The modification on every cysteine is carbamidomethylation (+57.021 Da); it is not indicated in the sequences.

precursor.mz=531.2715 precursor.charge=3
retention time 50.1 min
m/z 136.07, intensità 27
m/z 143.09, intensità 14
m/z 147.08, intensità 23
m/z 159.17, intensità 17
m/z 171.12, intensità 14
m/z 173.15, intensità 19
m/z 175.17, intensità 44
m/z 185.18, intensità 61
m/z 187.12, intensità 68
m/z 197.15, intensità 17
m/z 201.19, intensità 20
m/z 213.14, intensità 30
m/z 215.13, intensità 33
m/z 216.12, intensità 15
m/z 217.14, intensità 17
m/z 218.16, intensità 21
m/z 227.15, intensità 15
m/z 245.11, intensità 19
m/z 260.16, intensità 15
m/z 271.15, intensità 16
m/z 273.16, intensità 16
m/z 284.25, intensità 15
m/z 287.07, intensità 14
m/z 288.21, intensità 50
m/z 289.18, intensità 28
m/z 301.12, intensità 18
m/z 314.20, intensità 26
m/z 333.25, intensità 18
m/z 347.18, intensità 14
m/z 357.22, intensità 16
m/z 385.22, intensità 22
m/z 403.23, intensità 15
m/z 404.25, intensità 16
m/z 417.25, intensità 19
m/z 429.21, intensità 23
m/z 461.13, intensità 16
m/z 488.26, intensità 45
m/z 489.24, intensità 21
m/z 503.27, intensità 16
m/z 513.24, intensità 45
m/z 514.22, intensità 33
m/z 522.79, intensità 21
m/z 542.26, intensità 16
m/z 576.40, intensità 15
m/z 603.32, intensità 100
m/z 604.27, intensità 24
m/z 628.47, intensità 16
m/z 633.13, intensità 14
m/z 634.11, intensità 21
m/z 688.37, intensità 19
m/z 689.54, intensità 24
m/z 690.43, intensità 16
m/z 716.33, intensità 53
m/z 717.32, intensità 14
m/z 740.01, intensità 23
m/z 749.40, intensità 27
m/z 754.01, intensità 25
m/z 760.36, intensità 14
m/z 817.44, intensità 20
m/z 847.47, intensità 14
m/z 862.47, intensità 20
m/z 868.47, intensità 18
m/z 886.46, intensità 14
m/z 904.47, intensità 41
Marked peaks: 175.17 [y1], 185.18 [a2], 213.14 [b2], 215.13 [b4 2+], 271.15 [y2-NH3], 288.21 [y2], 314.20 [a3], 417.25 [y3], 429.21 [b4], 488.26 [y4], 542.26 [b5-H2O], 603.32 [y5], 604.27 [y5 M+1], 688.37 [b6], 716.33 [y6], 717.32 [y6 M+1], 740.01 [y13 2+], 817.44 [y7], 904.47 [y8]
Candidates, best first:
- IVESMQSTLDAEIR (fairly confident, 95%)
Mods: none | Molecular formula: C66H114N18O25S | Calculated monoisotopic mass: 1590.7923 Da | Mass error: +0.2 ppm | Share of listed intensity explained: 42% | Bonds covered: 11 of 13 | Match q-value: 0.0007 | Stretches of unproven order: E3-S4, M5-Q6

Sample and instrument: Sample origin: Homo sapiens. The sample: material: skeletal muscle biopsy; clinical group: healthy (no neuromuscular disorder); extract: whole tissue protein lysate, tryptic digest. Proteins were subjected to digestion with trypsin. Spectra from Orbitrap Fusion Lumos, fragmentation method HCD. The fragment scans are low resolution (about ±0.5 m/z).